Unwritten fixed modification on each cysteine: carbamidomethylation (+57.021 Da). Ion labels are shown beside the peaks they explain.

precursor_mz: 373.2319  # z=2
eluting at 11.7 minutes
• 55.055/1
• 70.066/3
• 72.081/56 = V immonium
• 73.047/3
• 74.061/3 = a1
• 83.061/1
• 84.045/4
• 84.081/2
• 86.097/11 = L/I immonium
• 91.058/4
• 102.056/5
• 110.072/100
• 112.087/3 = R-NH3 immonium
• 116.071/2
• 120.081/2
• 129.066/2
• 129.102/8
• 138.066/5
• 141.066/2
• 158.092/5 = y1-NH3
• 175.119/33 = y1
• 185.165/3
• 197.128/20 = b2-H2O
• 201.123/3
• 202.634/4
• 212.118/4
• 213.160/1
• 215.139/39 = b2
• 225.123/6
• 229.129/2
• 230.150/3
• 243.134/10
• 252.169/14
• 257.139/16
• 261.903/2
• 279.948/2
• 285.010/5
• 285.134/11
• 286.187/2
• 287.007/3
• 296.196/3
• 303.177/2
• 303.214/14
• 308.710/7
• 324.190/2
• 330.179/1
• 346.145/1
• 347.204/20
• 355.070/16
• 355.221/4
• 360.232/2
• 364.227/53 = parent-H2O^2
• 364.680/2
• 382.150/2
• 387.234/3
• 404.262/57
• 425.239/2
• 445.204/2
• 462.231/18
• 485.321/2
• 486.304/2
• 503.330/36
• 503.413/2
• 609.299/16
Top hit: TILVGSR (0.70) / something unlisted (0.30)
Measured neutral mass: 744.449 Da

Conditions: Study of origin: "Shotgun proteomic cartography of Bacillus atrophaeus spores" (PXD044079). Sample: Bacillus atrophaeus ATCC 9372. Sample conditions: strain: ATCC 9372; material: spores; extract: SDS-PAGE single band, trypsin digest. The protein sample was treated with trypsin for digestion. Instrument: Q Exactive HF.